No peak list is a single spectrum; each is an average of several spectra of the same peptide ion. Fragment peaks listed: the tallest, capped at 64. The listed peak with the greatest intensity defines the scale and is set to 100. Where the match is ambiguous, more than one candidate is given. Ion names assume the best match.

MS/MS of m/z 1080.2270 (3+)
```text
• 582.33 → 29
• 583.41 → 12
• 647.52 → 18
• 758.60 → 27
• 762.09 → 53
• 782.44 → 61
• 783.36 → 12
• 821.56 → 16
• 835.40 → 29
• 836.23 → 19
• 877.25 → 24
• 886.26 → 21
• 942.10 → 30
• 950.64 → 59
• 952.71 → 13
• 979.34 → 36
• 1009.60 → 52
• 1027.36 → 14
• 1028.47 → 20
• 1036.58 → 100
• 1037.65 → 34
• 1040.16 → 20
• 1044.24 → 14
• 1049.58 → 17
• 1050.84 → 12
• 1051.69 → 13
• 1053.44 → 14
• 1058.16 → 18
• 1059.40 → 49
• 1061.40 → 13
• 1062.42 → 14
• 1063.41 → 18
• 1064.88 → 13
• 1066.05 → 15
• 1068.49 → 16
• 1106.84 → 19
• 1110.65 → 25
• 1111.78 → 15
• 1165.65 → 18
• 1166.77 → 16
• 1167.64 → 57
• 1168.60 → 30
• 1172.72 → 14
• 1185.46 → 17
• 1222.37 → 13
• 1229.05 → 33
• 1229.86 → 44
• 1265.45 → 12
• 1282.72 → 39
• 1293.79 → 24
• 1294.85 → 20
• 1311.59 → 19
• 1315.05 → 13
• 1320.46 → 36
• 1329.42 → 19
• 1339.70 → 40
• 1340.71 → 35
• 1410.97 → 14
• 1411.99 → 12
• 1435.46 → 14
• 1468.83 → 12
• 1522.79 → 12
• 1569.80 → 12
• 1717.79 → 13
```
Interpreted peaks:
582.33,y4+
647.52,b8++
758.60,b4+
762.09,b11++
782.44,y6+
783.36,y6+ iso1
835.40,b12++
886.26,b13++
950.64,b14++
952.71,y8+
979.34,b15++
1009.60,y9+
1036.58,b16++
1110.65,y10+
1111.78,y10+ iso1
1165.65,b7+
1166.77,b7+ iso1
1167.64,y11+
1168.60,y11+ iso1
1172.72,b20++
1229.05,b21++
1282.72,y12+
1293.79,b8+
1294.85,b8+ iso1
1329.42,b23++
1339.70,y13+
1340.71,y13+ iso1
1410.97,b24++
1468.83,y14+
1522.79,b11+
1569.80,y15+
Peptide call: (itraq4)-IIK(itraq4)DFM(ox)IQGGDFTEGN(deam)GTGGISIYGAK(itraq4) (99%)
Mods: an iTRAQ 4-plex tag on the N-terminus, an iTRAQ 4-plex tag on K3, oxidation on M6, deamidation on N16 and an iTRAQ 4-plex tag on K27; Calculated mass: 3237.6593 Da; Cleavages seen: 16 of 26; Source protein: Peptidyl-prolyl cis-trans isomerase CYP20-3, chloroplastic (CYP20-3, P34791); Location: 147-173

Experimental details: The biological source of the sample is Arabidopsis thaliana. Fragmentation = CID. The fragment scans are low resolution (about ±0.5 m/z).